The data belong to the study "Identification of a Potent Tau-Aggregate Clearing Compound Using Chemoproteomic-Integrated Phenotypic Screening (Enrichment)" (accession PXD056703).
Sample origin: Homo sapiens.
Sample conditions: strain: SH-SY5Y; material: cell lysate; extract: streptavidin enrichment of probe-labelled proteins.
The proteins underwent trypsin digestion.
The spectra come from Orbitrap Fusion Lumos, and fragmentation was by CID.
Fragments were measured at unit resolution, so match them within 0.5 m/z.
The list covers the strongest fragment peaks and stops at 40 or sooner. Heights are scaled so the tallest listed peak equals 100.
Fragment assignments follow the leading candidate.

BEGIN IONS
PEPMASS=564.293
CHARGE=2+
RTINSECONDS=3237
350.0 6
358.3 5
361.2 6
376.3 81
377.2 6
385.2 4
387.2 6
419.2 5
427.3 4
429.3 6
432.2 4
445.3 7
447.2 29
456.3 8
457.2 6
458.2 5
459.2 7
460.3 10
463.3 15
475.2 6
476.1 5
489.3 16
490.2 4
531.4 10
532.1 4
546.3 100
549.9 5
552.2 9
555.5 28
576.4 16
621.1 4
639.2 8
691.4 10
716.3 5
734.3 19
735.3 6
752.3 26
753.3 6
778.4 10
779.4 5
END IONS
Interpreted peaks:
m/z 376.3: y1 +K(+229.16)
m/z 489.3: y2 +I
m/z 576.4: y3 +S
m/z 691.4: y4 +D
m/z 778.4: y5 +S
m/z 463.3: y6(2+) +F
m/z 350.0: b3 +SDF
m/z 552.2: b5 +SD
m/z 639.2: b6 +S
m/z 752.3: b7 +I
m/z 358.3: y1-H2O
m/z 419.2: b4-H2O
m/z 621.1: b6-H2O
m/z 734.3: b7-H2O
m/z 555.5: precursor-H2O(2+)
m/z 377.2: y1+i
m/z 490.2: y2+i
m/z 735.3: b7-H2O+i
m/z 753.3: b7+i
m/z 779.4: y5+i
Putative peptide: SDFSDSIK(+229.16) [99%]
Modified residues: a TMT 6/10/11-plex tag on K8
Calculated monoisotopic mass: 1126.5709 Da
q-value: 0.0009
Protein: Transport and Golgi organization protein 1 homolog (MIA3, Q5JRA6)
Location: 828-835
Taxon: Homo sapiens
Observed mass: 1126.571 Da